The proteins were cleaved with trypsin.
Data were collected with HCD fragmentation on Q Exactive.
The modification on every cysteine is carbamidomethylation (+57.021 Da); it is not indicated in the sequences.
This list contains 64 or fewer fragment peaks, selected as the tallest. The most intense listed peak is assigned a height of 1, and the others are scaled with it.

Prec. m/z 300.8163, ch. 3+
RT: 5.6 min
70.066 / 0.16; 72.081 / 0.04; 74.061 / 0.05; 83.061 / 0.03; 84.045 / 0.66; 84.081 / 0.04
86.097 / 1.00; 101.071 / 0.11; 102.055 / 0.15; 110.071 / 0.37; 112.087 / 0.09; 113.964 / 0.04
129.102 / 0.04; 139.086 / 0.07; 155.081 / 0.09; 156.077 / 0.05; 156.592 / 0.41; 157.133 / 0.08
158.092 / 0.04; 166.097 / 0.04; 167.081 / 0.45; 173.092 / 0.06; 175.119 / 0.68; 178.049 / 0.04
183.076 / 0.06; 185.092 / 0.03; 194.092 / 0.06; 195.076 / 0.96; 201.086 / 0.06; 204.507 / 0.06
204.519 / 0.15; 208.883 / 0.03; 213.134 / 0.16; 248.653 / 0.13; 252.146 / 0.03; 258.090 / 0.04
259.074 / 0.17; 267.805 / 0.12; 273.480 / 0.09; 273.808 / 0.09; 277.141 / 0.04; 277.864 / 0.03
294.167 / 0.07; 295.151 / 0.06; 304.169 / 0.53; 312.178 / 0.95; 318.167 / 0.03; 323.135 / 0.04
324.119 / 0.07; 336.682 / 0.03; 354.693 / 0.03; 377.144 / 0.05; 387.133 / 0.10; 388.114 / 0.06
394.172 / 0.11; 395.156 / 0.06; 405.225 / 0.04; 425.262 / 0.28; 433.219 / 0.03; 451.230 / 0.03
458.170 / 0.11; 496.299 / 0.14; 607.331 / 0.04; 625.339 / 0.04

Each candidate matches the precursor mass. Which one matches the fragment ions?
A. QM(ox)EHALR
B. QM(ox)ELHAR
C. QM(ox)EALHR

C; QM(ox)EALHR.

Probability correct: 99%
What each peak is:
* 84.045 = immonium E-H2O
* 86.097 = immonium L/I
* 101.071 = a(1)
* 102.055 = immonium E
* 110.071 = immonium H
* 112.087 = immonium R-NH3
* 156.592 = y(2)^2+
* 158.092 = y(1)-NH3
* 173.092 = int. EA-CO
* 175.119 = y(1)
* 183.076 = int. EA-H2O
* 201.086 = int. EA
* 213.134 = y(3)^2+
* 248.653 = y(4)^2+
* 258.090 = b(2)-H2O
* 259.074 = b(2)-NH3
* 294.167 = y(2)-H2O
* 295.151 = y(2)-NH3
* 304.169 = y(5)-H2O^2+
* 312.178 = y(2)
* 377.144 = a(3)
* 387.133 = b(3)-H2O
* 388.114 = b(3)-NH3
* 425.262 = y(3)
* 451.230 = int. EALH
* 458.170 = b(4)-H2O
* 496.299 = y(4)
* 607.331 = y(5)-H2O
* 625.339 = y(5)